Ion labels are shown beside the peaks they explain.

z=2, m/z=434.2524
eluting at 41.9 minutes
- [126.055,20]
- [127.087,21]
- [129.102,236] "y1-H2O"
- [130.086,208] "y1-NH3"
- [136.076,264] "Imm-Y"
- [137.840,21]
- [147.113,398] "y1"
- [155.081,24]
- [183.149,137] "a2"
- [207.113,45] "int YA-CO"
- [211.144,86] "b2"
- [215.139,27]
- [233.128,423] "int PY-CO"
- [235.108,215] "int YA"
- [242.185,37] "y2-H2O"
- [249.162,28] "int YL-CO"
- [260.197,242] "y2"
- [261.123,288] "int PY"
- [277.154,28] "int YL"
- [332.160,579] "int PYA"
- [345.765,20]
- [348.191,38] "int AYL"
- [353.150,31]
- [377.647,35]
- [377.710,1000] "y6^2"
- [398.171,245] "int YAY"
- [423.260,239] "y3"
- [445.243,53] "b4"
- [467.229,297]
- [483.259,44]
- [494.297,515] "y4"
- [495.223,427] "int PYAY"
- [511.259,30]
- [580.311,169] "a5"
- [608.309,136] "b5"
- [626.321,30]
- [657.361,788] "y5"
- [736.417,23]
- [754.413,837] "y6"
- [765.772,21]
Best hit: IPYAYLK (near certain)
Modifications: none
Elemental formula: C44H66N8O10
Calculated monoisotopic mass: 866.4902 Da
Cleavages seen: 6 of 6
Protein match: Ribulose bisphosphate carboxylase large chain (rbcL, A0A6B7IIP2)
Position in protein: 144-150
Measured neutral mass: 866.490 Da

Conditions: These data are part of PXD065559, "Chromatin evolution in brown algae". Conditions of this sample: organism: Undaria pinnatifida; medium: Provasoli enriched seawater; extract: acid-extracted histones, in-gel trypsin digest; method: Orbitrap Astral, data-dependent acquisition. The digest was prepared with trypsin. Fragmentation = HCD.